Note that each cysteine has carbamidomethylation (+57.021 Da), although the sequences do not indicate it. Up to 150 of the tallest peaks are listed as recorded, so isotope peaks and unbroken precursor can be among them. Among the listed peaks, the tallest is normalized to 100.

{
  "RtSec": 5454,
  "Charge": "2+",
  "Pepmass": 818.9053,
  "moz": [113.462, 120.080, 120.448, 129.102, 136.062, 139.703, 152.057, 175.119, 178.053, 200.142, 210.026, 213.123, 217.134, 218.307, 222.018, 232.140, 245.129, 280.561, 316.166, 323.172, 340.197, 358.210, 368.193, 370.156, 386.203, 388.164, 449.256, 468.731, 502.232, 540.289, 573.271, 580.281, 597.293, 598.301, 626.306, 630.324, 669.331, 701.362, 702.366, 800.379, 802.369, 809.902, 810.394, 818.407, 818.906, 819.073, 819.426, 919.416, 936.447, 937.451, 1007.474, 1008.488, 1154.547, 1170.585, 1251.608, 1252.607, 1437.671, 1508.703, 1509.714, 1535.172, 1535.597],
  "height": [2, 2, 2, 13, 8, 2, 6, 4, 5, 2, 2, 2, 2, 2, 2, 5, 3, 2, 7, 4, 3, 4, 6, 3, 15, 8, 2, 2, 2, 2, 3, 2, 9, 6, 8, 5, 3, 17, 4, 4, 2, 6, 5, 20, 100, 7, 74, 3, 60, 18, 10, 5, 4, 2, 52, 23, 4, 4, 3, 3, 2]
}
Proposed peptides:
1) KAGEPFAPGANPMHGR | very strong
PTMs: none
Elemental formula: C71H109N23O20S
Monoisotopic mass: 1635.7940 Da
Error: +1.3 ppm
Intensity explained: 66%
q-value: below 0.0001
Organism: Staphylococcus aureus
Interpreted peaks:
* 120.080 = immonium F
* 175.119 = y1
* 200.142 = b2
* 217.134 = internal PF-CO
* 232.140 = y2
* 245.129 = internal PF
* 316.166 = internal PFA
* 358.210 = a4
* 368.193 = b4-H2O
* 386.203 = b4
* 468.731 = y9^2
* 597.293 = y5
* 598.301 = y5 isotope
* 626.306 = y12^2
* 630.324 = b6
* 701.362 = b7
* 702.366 = b7 isotope
* 809.902 = prec-H2O^2
* 818.906 = prec^2
* 919.416 = y9-NH3
* 936.447 = y9
* 937.451 = y9 isotope
* 1007.474 = y10
* 1154.547 = y11
* 1251.608 = y12
* 1252.607 = y12 isotope
* 1437.671 = y14
* 1508.703 = y15
* 1509.714 = y15 isotope

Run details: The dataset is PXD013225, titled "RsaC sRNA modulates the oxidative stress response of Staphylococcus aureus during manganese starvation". Species of origin: Staphylococcus aureus. Sample conditions: material: cytoplasmic proteins; method: label-free nanoLC-MS/MS. Protease for the digest: trypsin.